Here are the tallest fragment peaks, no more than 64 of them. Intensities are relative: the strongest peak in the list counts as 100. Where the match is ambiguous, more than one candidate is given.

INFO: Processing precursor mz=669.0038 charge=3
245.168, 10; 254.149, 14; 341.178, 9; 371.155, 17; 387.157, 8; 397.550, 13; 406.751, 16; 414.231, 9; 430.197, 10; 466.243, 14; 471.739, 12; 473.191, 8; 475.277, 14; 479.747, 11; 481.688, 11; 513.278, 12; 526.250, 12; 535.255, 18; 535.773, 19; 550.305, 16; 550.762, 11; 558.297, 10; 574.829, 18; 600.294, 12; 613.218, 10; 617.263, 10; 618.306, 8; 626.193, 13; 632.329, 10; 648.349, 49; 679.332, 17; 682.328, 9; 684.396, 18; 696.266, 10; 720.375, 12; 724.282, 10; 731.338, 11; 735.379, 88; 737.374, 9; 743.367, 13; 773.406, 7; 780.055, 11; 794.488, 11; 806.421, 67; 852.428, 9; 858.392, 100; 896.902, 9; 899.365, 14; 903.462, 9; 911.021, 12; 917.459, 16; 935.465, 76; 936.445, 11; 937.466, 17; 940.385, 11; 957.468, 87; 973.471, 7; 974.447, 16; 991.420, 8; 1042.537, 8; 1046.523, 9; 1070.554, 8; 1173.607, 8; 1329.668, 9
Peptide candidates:
* VQREETDVLEASLC(cam)SLR 0.99
Modified residues: carbamidomethylation on C14 | Molecular formula: C82H141N25O31S | Monoisotopic mass: 2003.9946 Da | Precursor error: -2.5 ppm | Bonds covered: 9 of 16 | Neutral mass: 2003.990 Da | Order not shown by the fragments: V1-E4, E5-T6, C14-R17
What each peak is: 535.255 [y_4], 648.349 [y_5], 735.379 [y_6], 806.421 [y_7], 935.465 [y_8], 513.278 [b_4], 743.367 [b_6], 858.392 [b_7], 957.468 [b_8], 1070.554 [b_9], 535.773 [b_9++], 600.294 [b_10++], 679.332 [b_12++], 917.459 [y_8-H2O]

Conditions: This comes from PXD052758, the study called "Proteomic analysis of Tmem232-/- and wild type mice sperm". The sample material stems from Mus musculus. The sample: material: sperm from caudal epididymis; time: 8 weeks old; multiplexed genotypes: Tmem232 knockout and wild type. Protein cleavage by trypsin. Source instrument: timsTOF Pro. Processing: isotope clusters collapsed and converted to charge 1; other peaks left as measured.